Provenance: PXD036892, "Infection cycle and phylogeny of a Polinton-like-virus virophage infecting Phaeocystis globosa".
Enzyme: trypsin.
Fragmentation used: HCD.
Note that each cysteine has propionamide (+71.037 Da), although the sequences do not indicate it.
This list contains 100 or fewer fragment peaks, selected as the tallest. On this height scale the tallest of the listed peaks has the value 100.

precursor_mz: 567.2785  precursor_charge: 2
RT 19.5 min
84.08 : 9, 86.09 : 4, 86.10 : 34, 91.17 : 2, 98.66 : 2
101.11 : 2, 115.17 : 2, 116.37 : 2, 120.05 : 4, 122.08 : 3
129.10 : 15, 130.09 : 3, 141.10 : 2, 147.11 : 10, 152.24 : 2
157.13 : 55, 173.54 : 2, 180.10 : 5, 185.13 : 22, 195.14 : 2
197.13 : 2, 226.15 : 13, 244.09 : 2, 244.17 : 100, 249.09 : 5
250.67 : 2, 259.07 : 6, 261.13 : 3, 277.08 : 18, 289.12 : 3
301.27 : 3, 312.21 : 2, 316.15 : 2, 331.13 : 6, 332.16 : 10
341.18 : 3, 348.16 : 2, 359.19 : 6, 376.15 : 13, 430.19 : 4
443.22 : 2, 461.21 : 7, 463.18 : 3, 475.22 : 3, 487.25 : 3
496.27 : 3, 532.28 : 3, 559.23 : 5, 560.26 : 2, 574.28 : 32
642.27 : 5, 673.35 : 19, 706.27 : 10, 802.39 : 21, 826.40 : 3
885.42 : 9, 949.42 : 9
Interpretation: ALM(+15.99)EVSQDPK
Posterior probability: 99%
Competing matches: none
Mods: oxidation on M3; Matched intensity: 86%; Backbone bonds with an ion: 8 of 9; Order not shown by the fragments: A1-L2
What each peak is: 147.11 y1 | 244.17 y2 | 359.19 y3 | 487.25 y4 | 574.28 y5 | 673.35 y6 | 802.39 y7 | 949.42 y8 | 475.22 y8++ | 185.13 b2 | 332.16 b3 | 461.21 b4 | 129.10 y1-H2O | 130.09 y1-NH3 | 226.15 y2-H2O | 341.18 y3-H2O | 885.42 y8-CH4SO | 443.22 y8-CH4SO++ | 496.27 b5-CH4SO | 157.13 a2 | 249.09 int. M(+15.99)E-CO | 259.07 int. M(+15.99)E-H2O | 261.13 int. LM(+15.99) | 277.08 int. M(+15.99)E | 316.15 int. EVS | 331.13 int. SQD | 376.15 int. M(+15.99)EV | 430.19 int. VSQD | 463.18 int. M(+15.99)EVS | 84.08 imm(K-NH3) | 86.10 imm(L/I) | 101.11 imm(K)